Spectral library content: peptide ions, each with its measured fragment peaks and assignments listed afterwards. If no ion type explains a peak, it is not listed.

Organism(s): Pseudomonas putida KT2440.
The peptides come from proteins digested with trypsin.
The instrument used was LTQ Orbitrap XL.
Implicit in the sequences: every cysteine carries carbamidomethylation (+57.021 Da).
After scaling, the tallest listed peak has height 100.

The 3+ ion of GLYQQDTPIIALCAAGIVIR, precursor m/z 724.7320
175.12 25 y1+
292.13 8 internal YQ
387.27 14 y3+
557.38 60 y5+
628.41 60 y6+
699.45 62 y7+
806.36 8 b7+
859.48 100 y8+
972.57 30 y9+
1016.50 40 b9+
1043.61 19 y10+
1129.60 8 b10+
1200.64 9 b11+
ID confidence: 99%

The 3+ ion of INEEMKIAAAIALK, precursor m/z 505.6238
129.10 95 y1-H2O+
147.11 27 y1+
228.13 21 b2+
244.09 22 internal NE
260.20 21 y2+
331.23 22 y3+
373.13 13 internal NEE
515.33 100 y10++
644.36 22 y12++
657.43 56 y7+
692.87 5 y13-NH3++
701.39 83 y13++
770.51 35 y8+
ID confidence: 99%

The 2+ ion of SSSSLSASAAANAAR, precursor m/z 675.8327
175.12 5 y1+
244.09 8 b3-H2O+
331.12 10 b4-H2O+
444.22 6 b5-H2O+
502.27 9 y5+
573.31 12 y6+
644.35 16 y7+
731.38 40 y8+
802.42 36 y9+
889.45 100 y10+
1002.54 5 y11+
ID confidence: 99%

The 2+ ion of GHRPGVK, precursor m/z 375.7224
72.08 22 immonium V
84.08 82 immonium K-NH3
129.10 90 y1-H2O+
130.09 85 y1-NH3+
147.11 100 y1+
167.09 28 a2+
195.09 62 b2+
347.21 41 y6++
351.19 41 b3+
367.21 5 precursor-NH3++
400.26 50 y4+
505.26 6 b5+
556.36 49 y5+
576.34 72 a6+
604.33 60 b6+
ID confidence: 99%